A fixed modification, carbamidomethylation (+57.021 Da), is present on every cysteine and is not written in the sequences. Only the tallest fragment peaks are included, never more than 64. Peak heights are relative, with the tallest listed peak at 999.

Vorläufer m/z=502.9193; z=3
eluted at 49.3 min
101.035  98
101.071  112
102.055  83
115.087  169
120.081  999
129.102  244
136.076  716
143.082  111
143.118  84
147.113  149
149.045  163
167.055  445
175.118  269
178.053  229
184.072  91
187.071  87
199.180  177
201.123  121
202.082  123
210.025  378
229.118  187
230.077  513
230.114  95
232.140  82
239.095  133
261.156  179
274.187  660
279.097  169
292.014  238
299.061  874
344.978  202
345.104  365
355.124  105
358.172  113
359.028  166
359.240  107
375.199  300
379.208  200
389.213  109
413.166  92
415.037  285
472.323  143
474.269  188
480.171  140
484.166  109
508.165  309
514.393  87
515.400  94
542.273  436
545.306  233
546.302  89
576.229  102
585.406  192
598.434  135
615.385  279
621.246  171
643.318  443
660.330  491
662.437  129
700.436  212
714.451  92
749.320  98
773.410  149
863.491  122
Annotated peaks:
147.11,y1 +K
261.16,y2 +N
375.20,y3 +N
474.27,y4 +V
545.31,y5 +A
660.33,y6 +D
773.41,y7 +L
230.08,b2 +ND
345.10,b3 +D
508.17,b4 +Y
621.25,b5 +L
129.10,y1-H2O
358.17,y3-NH3
202.08,a2
480.17,a4
136.08,immonium Y
Best hit: NDDYLILDAVNNK
Conf.: very strong
Mods: none | Calculated monoisotopic mass: 1505.7362 Da | Share of listed intensity explained: 30% | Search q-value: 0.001 | Observed mass: 1505.736 Da

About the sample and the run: Proteins were proteolysed with trypsin. Source instrument: Q Exactive.